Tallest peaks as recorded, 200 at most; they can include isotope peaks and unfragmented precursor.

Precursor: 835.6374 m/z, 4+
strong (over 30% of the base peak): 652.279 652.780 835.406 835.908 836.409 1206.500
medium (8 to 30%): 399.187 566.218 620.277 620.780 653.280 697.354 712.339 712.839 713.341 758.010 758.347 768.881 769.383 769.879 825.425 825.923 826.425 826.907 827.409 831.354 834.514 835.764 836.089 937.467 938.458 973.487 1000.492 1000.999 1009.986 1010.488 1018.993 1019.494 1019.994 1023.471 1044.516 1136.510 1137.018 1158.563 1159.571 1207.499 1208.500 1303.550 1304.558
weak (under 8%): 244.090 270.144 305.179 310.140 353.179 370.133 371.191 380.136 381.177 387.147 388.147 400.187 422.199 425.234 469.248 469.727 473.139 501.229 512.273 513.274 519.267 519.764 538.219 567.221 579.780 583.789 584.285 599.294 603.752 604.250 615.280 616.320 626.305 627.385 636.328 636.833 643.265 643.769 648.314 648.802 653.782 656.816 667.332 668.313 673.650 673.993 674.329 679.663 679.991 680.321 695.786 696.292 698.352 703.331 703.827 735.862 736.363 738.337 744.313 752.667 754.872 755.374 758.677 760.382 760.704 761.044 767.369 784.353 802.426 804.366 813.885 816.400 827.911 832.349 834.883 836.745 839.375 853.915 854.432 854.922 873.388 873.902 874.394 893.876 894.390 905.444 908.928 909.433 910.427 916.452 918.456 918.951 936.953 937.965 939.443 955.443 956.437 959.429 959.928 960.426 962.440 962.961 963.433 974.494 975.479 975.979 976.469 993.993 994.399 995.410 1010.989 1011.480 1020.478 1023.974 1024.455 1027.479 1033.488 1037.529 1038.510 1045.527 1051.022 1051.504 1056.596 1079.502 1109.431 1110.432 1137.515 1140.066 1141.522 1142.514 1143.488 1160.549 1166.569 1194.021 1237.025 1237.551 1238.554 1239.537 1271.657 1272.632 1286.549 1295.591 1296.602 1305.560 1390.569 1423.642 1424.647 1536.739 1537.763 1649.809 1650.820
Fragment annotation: y3 = 305.179 | y5 = 615.280 | y6 = 744.313 | y7 = 831.354 | y8 = 994.399 | y9 = 1109.431 | y10 = 1206.500 | y10++ = 603.752 | y11 = 1303.550 | y11++ = 652.279 | y12 = 1390.569 | y12++ = 695.786 | b6 = 738.337 | b7 = 839.375 | b8 = 938.458 | b8++ = 469.727 | b9 = 1037.529 | b9++ = 519.267 | b10 = 1166.569 | b10++ = 583.789 | b11 = 1295.591 | b11++ = 648.314 | b12 = 1423.642 | b12++ = 712.339 | b13 = 1536.739 | b13++ = 768.881 | b14 = 1649.809 | b14++ = 825.425 | b16++ = 918.456 | b17++ = 975.479 | b18++ = 1018.993 | b18+++ = 679.663 | y6-CH4SO = 680.321 | y11-CH4SO++ = 620.277 | y11-H2O++ = 643.265 | y16-NH3++ = 893.876 | y20-NH3++ = 1143.488 | b12-H2O++ = 703.331 | b12-NH3++ = 703.827 | b13-NH3++ = 760.382 | b18-H2O++ = 1009.986 | int EN = 244.090 | int PPD = 310.140 | int EQI-H2O = 353.179 | int EQI = 371.191 | int GENS = 388.147 | b9++ 13C = 519.764 | b10++ 13C = 584.285 | y10++ 13C = 604.250 | y11-CH4SO++ 13C = 620.780 | y11-H2O++ 13C = 643.769 | y11++ 13C = 652.780 | y11++ 13C2 = 653.280 | y11++ 13C3 = 653.782 | y12++ 13C = 696.292 | b12++ 13C = 712.839 | b12++ 13C2 = 713.341 | b13++ 13C = 769.383 | b13++ 13C2 = 769.879 | b14++ 13C = 825.923 | b14++ 13C2 = 826.425 | b16++ 13C = 918.951 | b17++ 13C = 975.979 | y8 13C = 995.410 | b18-H2O++ 13C = 1010.488 | b18-H2O++ 13C2 = 1010.989 | b18++ 13C = 1019.494 | b18++ 13C2 = 1019.994 | y9 13C = 1110.432 | y10 13C = 1207.499 | y10 13C2 = 1208.500 | b11 13C = 1296.602 | y11 13C = 1304.558 | y11 13C2 = 1305.560 | b12 13C = 1424.647 | b14 13C = 1650.820
Leading candidate: KDIDHETVVEEQIIGENSPPDYSEYM(ox)TGK
Match probability: 99%
Modifications: oxidation on M26; Elemental formula: C143H219N35O55S; Mass error: +2.0 ppm; Share of listed intensity explained: 45%; Bonds covered: 19 of 28; Protein: Transcriptional repressor protein YY1 (YY1, P25490); Organism: Homo sapiens; Residues the ladder does not order: K1-E6, G15-E16, Y25-M26, T27-K29

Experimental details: Organism: Homo sapiens. Conditions of this sample: strain: U2OS; treatment: untreated; time: 0 h; extract: His10-SUMO-2 conjugate purification (denaturing). Proteolytic enzyme: trypsin. Fragmentation method: HCD.